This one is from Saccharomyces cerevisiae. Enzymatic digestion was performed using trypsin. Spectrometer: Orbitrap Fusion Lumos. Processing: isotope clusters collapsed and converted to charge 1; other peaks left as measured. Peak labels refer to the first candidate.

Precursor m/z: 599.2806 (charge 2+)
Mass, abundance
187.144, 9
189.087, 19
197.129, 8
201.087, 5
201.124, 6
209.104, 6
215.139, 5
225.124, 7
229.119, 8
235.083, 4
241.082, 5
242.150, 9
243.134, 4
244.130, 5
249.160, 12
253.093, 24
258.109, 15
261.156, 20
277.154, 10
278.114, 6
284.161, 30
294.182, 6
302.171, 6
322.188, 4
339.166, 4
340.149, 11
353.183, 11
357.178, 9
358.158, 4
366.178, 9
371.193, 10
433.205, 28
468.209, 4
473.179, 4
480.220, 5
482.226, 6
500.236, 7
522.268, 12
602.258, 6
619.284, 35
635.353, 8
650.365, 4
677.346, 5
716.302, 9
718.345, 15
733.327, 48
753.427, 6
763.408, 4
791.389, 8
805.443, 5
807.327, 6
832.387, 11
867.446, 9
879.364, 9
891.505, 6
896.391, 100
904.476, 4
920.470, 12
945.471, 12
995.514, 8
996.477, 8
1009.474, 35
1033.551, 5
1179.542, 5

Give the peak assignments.
261.156 -> y(2) | 433.205 -> y(4) | 619.284 -> y(5) | 733.327 -> y(6) | 896.391 -> y(7) | 1009.474 -> y(8) | 189.087 -> b(2) | 302.171 -> b(3) | 244.130 -> y(2)-NH3 | 602.258 -> y(5)-NH3 | 716.302 -> y(6)-NH3 | 358.158 -> y(6)-H2O++ | 879.364 -> y(7)-NH3 | 284.161 -> b(3)-H2O | 187.144 -> internal-TI-CO | 197.129 -> internal-TI-H2O | 215.139 -> internal-TI | 249.160 -> internal-IY-CO | 277.154 -> internal-IY | 278.114 -> internal-YN | 473.179 -> internal-NWGD

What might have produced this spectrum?
STIYNWGDNK (0.99)

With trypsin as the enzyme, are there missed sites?
No missed sites.